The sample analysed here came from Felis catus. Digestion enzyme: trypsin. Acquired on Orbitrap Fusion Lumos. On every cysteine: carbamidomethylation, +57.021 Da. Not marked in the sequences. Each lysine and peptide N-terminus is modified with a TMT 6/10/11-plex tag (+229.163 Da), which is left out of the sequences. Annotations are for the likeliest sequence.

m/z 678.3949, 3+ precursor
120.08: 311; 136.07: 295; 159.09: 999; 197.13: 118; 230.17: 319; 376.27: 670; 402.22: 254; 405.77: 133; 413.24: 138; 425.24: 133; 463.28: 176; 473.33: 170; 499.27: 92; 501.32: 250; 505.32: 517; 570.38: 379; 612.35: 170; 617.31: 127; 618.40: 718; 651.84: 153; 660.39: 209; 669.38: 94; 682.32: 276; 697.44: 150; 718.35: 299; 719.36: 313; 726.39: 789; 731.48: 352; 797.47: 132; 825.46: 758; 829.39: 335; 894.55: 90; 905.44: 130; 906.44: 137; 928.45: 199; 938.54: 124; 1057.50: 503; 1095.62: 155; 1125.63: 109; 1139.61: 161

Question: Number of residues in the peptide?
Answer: Residues: 15.

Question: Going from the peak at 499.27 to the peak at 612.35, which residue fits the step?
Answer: Between the peaks lies a gap of 113.08, matching leucine or isoleucine (L/I), for which the residue mass is 113.08.

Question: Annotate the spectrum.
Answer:
376.27,y1
505.32,y2
618.40,y3
731.48,y4
894.55,y5
1095.62,y7
402.22,b2
499.27,b3
612.35,b4
669.38,b5
726.39,b6
825.46,b7
938.54,b8
1139.61,b10
797.47,a7
136.07,Imm-Y
230.17,cleaved tag

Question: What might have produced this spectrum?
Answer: GDPLGGVISNYLLEK 99%

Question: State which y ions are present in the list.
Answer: y1, y2, y3, y4, y5 and y7.